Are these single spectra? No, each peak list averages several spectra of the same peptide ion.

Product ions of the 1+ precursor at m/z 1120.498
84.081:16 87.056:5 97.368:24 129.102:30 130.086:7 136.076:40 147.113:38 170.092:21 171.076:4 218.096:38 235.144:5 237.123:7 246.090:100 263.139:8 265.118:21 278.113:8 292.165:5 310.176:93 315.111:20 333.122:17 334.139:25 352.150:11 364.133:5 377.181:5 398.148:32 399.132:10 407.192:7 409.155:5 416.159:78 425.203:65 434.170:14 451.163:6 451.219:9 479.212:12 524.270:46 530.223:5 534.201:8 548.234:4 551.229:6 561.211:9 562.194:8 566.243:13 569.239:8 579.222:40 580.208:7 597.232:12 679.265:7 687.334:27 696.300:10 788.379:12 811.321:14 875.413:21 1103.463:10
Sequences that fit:
  NMSTYVDYK | near certain
Formula: C49H73N11O17S
Share of listed intensity explained: 80%
Bond coverage: 7 of 8
What each peak is:
ion	m/z
imm K-NH3	84.08
a1+	87.06
y1-H2O+	129.10
imm Y	136.08
y1+	147.11
a2+	218.10
internal YV-CO	235.14
internal TY-CO	237.12
b2+	246.09
internal YV	263.14
internal TY	265.12
y2-H2O+	292.17
y2+	310.18
b3+	333.12
internal STY-H2O	334.14
internal STY	352.15
y3-H2O+	407.19
b4-H2O+	416.16
y3+	425.20
b4+	434.17
internal STYV	451.22
internal TYVD	479.21
y4+	524.27
a5+	569.24
b5-H2O+	579.22
b5-NH3+	580.21
b5+	597.23
y5+	687.33
b6+	696.30
y6+	788.38
b7+	811.32
y7+	875.41
precursor-NH3+	1103.46

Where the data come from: The origin of the sample is Escherichia coli. Frag. method: HCD.